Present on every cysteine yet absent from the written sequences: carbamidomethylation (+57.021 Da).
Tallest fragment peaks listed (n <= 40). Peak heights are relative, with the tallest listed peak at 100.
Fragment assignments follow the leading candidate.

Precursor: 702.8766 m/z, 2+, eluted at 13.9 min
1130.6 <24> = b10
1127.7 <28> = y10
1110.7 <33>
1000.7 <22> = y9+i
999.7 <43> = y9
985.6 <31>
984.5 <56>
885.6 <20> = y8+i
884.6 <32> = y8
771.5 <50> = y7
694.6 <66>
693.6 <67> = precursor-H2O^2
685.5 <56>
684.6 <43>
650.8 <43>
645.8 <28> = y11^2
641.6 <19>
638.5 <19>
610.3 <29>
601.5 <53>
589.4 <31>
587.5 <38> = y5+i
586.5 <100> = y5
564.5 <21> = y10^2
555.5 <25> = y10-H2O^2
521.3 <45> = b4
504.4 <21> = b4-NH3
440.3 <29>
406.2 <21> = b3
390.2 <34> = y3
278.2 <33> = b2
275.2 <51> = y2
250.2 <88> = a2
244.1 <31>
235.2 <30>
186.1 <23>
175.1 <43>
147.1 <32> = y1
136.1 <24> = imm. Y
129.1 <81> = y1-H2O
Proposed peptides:
#1 NYQDIGKPVDKK, 0.99
Modified residues: none; Chemical formula: C62H101N17O20; Matched intensity: 59%; From protein: Endothelin-converting enzyme 1 (A0A913Y2U5); Taxon: Exaiptasia diaphana

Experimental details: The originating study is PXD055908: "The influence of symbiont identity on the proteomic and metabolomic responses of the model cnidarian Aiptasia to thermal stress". Source organism: Exaiptasia diaphana. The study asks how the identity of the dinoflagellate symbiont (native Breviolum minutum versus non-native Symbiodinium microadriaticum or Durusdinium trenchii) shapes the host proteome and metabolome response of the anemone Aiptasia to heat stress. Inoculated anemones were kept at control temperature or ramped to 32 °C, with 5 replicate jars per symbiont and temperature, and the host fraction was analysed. Recorded for this sample: material: host tissue fraction (symbionts removed). Proteolysis: trypsin. The fragmentation method was HCD, and the measurements were made on Orbitrap Fusion Lumos. MS2 resolution: low (0.5 m/z tolerance).